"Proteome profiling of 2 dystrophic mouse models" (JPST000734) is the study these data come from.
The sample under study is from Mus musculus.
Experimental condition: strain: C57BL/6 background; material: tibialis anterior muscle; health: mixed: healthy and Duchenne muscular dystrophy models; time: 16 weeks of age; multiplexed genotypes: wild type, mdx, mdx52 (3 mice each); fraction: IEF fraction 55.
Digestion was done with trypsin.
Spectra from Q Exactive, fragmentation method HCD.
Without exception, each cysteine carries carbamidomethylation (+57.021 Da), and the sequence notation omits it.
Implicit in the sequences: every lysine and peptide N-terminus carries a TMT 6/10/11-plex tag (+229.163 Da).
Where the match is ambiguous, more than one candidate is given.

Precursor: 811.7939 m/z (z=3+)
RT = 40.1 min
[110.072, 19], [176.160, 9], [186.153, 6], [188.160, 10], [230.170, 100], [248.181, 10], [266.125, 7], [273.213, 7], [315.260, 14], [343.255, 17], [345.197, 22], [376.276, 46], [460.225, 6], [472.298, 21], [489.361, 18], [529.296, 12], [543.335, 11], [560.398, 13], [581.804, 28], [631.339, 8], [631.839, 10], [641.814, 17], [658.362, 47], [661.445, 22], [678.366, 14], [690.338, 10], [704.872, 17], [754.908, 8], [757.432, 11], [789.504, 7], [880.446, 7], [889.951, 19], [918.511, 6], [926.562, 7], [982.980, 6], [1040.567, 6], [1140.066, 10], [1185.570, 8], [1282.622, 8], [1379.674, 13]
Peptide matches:
- N(deam)DTKEDVFVHQTAIK (confidence 0.99)
Modifications: deamidation on N1 | Formula: C100[13C]12H180N23[15N]3O33 | Calculated monoisotopic mass: 2432.3520 Da | Cleavages seen: 11 of 14 | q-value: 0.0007 | Neutral mass: 2432.360 Da
Fragment assignments:
376.276 → y1+
489.361 → y2+
560.398 → y3+
661.445 → y4+
789.504 → y5+
926.562 → y6+
345.197 → b1+
460.225 → b2+
581.804 → b6++
631.339 → b7++
704.872 → b8++
110.072 → Imm-H
230.170 → tag ion
631.839 → b7++ 13C